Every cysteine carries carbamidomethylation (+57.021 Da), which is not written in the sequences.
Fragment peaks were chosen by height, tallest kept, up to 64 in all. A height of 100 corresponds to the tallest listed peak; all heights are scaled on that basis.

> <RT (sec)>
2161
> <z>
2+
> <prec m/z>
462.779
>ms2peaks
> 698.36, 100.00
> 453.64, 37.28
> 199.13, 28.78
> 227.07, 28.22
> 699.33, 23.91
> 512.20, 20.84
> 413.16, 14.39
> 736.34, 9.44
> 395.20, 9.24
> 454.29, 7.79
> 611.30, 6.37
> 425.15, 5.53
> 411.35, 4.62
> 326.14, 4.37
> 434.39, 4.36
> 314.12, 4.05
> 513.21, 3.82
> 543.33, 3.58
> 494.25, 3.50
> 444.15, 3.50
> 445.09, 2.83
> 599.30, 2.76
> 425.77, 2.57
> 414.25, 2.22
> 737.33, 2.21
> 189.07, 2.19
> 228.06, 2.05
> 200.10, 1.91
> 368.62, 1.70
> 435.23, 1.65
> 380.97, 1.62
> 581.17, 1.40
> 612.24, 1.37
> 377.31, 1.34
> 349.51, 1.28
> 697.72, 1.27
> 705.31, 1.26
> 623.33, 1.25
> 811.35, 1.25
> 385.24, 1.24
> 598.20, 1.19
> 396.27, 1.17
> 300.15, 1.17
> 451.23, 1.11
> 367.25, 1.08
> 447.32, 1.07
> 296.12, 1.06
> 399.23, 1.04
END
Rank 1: LISVVSHLG (fair, 70%); or LISVVSHIG (speculative, 30%)
Mass alone cannot separate the I and L versions.
Annotated peaks, assuming the first: {"698.36": "y7+", "453.64": "p-H2O++", "199.13": "a2+", "227.07": "b2+", "699.33": "y7+ isotope", "512.20": "y5+", "413.16": "y4+ or b4+", "736.34": "b7+", "395.20": "b4-H2O+", "611.30": "y6+", "425.15": "b8++", "326.14": "y3+", "314.12": "b3+", "513.21": "y5+ isotope", "599.30": "b6+", "737.33": "b7+ isotope", "189.07": "y2+", "612.24": "y6+ isotope", "396.27": "b4-H2O+ isotope"}

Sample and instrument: Conditions of this sample: run type: standard; material: synthetic tryptic peptide pool. Fragmentation by CID; spectra measured on Orbitrap Fusion ETD. Low-resolution MS/MS; allow 0.5 m/z on fragment masses. Sample: chemically synthesised peptides.